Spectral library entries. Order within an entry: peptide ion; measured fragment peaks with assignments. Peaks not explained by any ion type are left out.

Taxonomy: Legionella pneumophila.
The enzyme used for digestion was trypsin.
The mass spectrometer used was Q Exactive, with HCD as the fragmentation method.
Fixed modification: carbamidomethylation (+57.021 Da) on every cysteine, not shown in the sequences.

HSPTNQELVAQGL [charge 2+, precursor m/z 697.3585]
101.071	28	imm. Q
110.072	39	imm. H
132.102	24	y1
171.113	19	y2-H2O
186.087	10	int. QG
189.123	22	y2
200.103	81	int. AQ
225.098	22	b2
257.124	18	int. AQG
299.171	55	y3-H2O
300.155	24	y3-NH3
317.182	24	y3
370.208	9	y4-H2O
371.192	26	y4-NH3
388.219	21	y4
397.675	42	b7 2+
454.217	31	b8 2+
503.751	15	b9 2+
570.252	9	int. PTNQE
665.300	14	b6
683.336	9	int. PTNQEL
794.343	77	b7
879.434	8	a8
889.416	15	b8-H2O
907.426	100	b8
978.502	13	a9
988.484	15	b9-H2O
1006.495	81	b9
1077.532	35	b10
ID confidence: very strong

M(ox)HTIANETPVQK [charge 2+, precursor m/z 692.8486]
101.071	7	imm. Q
110.072	6	imm. H
129.102	13	y1-H2O
130.086	9	y1-NH3
147.113	19	y1
169.134	6	int. PV-CO
197.128	6	int. PV
221.103	63	b2-CH4SO
239.114	4	int. HT
257.106	7	a2
257.161	18	y2-H2O
258.145	26	y2-NH3
267.091	4	b2-H2O
275.171	24	y2
285.101	100	b2
322.151	10	b3-CH4SO
325.187	19	int. PVQ
368.138	14	b3-H2O
374.239	4	y3
386.149	29	b3
453.281	4	y4-H2O
471.239	5	a4
471.292	69	y4
481.223	13	b4-H2O
499.234	10	b4
570.270	11	b5
572.340	17	y5
610.325	5	y11-H2O 2+
619.330	4	y11 2+
660.849	12	parent-CH4SO 2+
683.843	18	parent-H2O 2+
701.383	6	y6
749.357	4	b7-CH4SO
813.356	9	b7
815.425	18	y7
850.404	5	b8-CH4SO
886.463	45	y8
896.393	15	b8-H2O
914.404	17	b8
999.547	33	y9
1046.523	4	b10-CH4SO
1082.584	16	y10-H2O
1100.594	47	y10
1110.524	7	b10
ID confidence: very strong